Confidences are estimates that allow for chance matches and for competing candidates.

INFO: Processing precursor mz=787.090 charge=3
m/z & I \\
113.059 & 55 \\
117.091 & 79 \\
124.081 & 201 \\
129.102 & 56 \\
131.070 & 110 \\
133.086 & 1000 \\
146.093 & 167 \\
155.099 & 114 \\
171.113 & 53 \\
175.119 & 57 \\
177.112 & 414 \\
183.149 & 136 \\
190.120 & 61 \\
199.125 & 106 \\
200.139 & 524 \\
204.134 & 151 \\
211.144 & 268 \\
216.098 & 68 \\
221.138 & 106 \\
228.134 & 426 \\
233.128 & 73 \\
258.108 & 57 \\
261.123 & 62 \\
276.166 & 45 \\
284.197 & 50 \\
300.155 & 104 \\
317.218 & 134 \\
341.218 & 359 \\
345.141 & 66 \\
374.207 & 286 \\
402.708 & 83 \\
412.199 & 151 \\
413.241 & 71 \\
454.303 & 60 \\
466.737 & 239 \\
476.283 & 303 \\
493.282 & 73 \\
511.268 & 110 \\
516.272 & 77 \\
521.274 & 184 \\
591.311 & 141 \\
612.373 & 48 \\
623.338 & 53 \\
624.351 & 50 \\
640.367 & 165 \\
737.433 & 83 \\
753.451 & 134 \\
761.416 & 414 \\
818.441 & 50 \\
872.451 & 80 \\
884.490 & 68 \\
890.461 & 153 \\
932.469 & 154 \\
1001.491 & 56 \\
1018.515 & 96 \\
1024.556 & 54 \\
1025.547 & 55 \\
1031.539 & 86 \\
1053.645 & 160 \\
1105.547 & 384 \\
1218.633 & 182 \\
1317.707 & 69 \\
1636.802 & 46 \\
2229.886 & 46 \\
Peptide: [+57.0215]-GLLIGEIMSAVLSQEGIDSLTR, 70%
Neutral mass: 2358.248 Da
Assignments: 200.139 is a2, 228.134 is b2, 761.416 is y7, 1105.547 is y10, 341.218 is b3, 476.283 is y4, 1218.633 is y11, 640.367 is b6, 890.461 is y8, 591.311 is y5, 753.451 is b7, 300.155 is int(IGE), 1018.515 is y9, 872.451 is y8-H2O, 413.241 is int(LIGE), 1317.707 is y12, 884.490 is b8, 345.141 is int(SQE), 454.303 is b4, 175.119 is y1, 1001.491 is y9-NH3, 1024.556 is b10-H2O, 284.197 is int(LIG), 612.373 is a6, 276.166 is y2

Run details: Proteolysis was carried out with trypsin. Source instrument: Q Exactive.